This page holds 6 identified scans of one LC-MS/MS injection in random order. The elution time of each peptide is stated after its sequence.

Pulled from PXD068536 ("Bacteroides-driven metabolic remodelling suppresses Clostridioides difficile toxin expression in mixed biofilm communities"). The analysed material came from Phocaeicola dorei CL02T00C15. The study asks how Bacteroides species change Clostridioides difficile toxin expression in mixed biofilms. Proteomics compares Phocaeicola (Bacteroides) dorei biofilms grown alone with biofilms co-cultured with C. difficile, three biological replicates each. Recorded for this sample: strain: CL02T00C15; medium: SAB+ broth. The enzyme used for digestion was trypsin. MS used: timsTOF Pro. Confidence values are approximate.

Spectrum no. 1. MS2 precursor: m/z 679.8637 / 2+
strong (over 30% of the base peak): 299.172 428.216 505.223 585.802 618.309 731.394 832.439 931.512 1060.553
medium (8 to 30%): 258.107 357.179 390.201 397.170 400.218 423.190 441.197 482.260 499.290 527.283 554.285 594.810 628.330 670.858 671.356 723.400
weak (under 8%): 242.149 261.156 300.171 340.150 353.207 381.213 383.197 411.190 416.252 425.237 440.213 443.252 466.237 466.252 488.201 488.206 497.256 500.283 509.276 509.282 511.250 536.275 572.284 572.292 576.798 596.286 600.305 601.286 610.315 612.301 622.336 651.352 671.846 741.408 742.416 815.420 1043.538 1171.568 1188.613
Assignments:
242.149	internal-LQ
258.107	internal-QE
261.156	y2
299.172	b3
357.179	internal-QEV
390.201	y3
400.218	a4
411.190	b4-NH3
428.216	b4
443.252	internal-EVTI
466.252	y8++
488.201	y4-NH3
499.290	a5
505.223	y4
509.276	b5-H2O
527.283	b5
585.802	y10-H2O++
594.810	y10++
600.305	y5-H2O
601.286	y5-NH3
610.315	b6-H2O
618.309	y5
628.330	b6
651.352	y11++
670.858	p-H2O++
671.356	p-NH3++
723.400	b7-H2O
731.394	y6
741.408	b7
815.420	y7-NH3
832.439	y7
931.512	y8
1043.538	y9-NH3
1060.553	y9
1188.613	y10
Candidate: GLQEVTILDENK (prob. 99%)
Elution time: 39.8 minutes

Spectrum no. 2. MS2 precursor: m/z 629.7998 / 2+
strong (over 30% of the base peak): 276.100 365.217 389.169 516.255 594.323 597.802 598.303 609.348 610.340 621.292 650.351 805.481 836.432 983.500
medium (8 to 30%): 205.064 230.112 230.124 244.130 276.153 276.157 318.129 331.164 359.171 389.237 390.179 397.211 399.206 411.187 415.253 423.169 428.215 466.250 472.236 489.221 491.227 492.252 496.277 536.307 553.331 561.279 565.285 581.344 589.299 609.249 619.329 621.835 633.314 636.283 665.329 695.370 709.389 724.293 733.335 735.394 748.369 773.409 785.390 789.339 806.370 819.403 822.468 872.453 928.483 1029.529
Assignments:
205.064	b2
276.100	b3
276.157	y2
359.171	b4-CH4SO
389.237	y3
423.169	b4
492.252	y7++
536.307	y4
561.279	internal-WNFI
597.802	p-CH4SO++
598.303	p-CH4SO++ iso1
609.249	b5
621.292	p-NH3++
650.351	y5
819.403	y6-NH3
836.432	y6
983.500	y7
Candidate: M(ox)GAFWNFIEK (prob. 99%)
Elution time: 50.4 minutes

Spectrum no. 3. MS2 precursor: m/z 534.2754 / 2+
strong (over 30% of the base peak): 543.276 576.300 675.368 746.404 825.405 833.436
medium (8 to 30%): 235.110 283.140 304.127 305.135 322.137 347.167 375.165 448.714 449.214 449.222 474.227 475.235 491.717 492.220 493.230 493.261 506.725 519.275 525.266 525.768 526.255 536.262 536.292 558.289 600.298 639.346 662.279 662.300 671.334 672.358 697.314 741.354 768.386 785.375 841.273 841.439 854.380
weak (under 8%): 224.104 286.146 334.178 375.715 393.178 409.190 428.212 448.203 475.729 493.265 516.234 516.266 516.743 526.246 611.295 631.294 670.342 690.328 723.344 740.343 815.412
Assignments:
235.110	b2
304.127	b3-H2O
322.137	b3
375.165	b4-H2O
393.178	b4
519.275	y5
525.266	p-H2O++
525.768	p-H2O++ iso1
558.289	y6-H2O
576.300	y6
675.368	y7
746.404	y8
833.436	y9
Candidate: AYSAVGPSTSK (prob. 99%)
Elution time: 21.2 minutes

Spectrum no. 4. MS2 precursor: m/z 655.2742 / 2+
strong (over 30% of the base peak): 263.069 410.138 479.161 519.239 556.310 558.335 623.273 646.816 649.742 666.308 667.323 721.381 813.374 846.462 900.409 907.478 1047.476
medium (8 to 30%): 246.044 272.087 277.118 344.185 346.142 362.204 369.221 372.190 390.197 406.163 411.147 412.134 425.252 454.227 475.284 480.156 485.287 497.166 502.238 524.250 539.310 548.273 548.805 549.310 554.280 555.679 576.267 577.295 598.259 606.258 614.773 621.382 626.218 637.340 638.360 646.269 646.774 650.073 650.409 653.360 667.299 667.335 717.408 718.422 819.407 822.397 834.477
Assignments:
263.069	b2
346.142	b3-CH4SO
372.190	y3-H2O
390.197	y3
406.163	internal-FEE
410.138	b3
479.161	b4-H2O
497.166	b4
519.239	y4
623.273	p-CH4SO++
646.269	p-H2O++
646.774	p-H2O++ iso1
666.308	y5
813.374	y6
900.409	y7
1047.476	y8
Candidate: DM(ox)FSFFEENK (prob. 99%)
Elution time: 46.1 minutes

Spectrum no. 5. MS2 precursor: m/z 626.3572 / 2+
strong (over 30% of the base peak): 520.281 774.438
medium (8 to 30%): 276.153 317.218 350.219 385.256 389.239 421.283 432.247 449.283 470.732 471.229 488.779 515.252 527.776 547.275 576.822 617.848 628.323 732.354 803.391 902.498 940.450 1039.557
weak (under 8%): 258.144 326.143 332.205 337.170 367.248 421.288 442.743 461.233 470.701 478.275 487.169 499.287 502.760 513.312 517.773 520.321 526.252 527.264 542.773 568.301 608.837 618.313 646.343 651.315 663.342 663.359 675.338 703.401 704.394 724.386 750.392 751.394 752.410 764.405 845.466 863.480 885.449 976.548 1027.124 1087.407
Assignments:
258.144	y2-H2O
276.153	y2
332.205	b3-H2O
350.219	b3
389.239	y3
432.247	b8++
442.743	y8-H2O++
478.275	b4
488.779	b9++
520.281	y9++
576.822	y10++
617.848	p-NH3++
663.359	b6
703.401	y6
750.392	b7
774.438	y7
845.466	b8-H2O
863.480	b8
902.498	y8
976.548	b9
1039.557	y9
Candidate: VIHQANSLIEK (prob. 99%)
Elution time: 25.5 minutes

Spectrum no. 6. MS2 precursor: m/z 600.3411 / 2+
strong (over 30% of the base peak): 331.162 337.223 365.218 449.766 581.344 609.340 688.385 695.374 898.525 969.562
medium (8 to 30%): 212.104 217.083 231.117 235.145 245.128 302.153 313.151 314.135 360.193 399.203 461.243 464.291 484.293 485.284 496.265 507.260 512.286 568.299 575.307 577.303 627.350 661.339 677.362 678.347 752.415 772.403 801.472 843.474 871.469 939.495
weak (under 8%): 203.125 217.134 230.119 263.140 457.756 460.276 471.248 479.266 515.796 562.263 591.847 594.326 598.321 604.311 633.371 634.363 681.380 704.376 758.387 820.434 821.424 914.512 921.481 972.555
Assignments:
231.117	b2
302.153	b3
399.203	b4
449.766	y8++
460.276	y4
471.248	internal-ILDE
484.293	a5
485.284	y9++
512.286	b5
568.299	internal-PILDE
575.307	y5
681.380	internal-PILDEL
688.385	y6
801.472	y7
898.525	y8
969.562	y9
Candidate: MVAPILDELAK (prob. 99%)
Elution time: 49.9 minutes